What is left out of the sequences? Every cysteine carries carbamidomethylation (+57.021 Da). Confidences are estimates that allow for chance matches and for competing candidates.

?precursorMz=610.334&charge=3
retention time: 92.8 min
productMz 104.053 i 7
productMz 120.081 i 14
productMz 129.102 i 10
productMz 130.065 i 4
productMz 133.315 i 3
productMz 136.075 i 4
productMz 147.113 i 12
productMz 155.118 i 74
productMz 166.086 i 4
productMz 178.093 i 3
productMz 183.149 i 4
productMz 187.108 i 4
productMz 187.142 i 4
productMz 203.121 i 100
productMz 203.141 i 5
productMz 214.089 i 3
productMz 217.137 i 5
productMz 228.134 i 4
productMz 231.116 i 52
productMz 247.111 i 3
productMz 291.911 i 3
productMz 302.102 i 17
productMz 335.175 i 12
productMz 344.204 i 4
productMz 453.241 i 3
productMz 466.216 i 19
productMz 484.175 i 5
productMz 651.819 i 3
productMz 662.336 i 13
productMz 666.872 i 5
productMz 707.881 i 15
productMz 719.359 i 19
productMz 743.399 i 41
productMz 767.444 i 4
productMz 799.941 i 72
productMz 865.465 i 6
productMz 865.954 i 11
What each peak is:
ion	m/z
y(1) +K	147.113
y(3) +GM	335.175
y(4) +M	466.216
y(6) +PV	662.336
y(7) +G	719.359
y(13)++	707.881
y(14)++ +A	743.399
y(15)++ +I	799.941
y(16)++ +M	865.465
b(2) +VM	231.116
b(3) +I	344.204
y(1)-H2O	129.102
a(2)	203.121
M immonium	104.053
Proposed peptide: VMIALREPSLGPVMGMK
Confidence: very strong, 99%
Formula: C80H141N21O21S3
Monoisotopic mass: 1827.9773 Da
Explained intensity: 67%
Cleavages seen: 9 of 16
Protein match: Formate--tetrahydrofolate ligase (fhs, A0A3S6QUU8)
Protein's organism: Liquorilactobacillus hordei
Measured neutral mass: 1827.980 Da
Stretches of unproven order: L5-L10, P12-V13, G15-M16

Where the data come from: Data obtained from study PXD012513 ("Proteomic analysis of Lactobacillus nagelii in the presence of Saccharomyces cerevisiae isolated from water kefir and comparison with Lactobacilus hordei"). Sample details: organism: Liquorilactobacillus hordei; strain: TMW 1.1822; material: whole culture cells; treatment: none (single culture); time: 10 hour; medium: water kefir medium. Protease for the digest: trypsin. Precursors were fragmented using HCD; instrument: Q Exactive HF.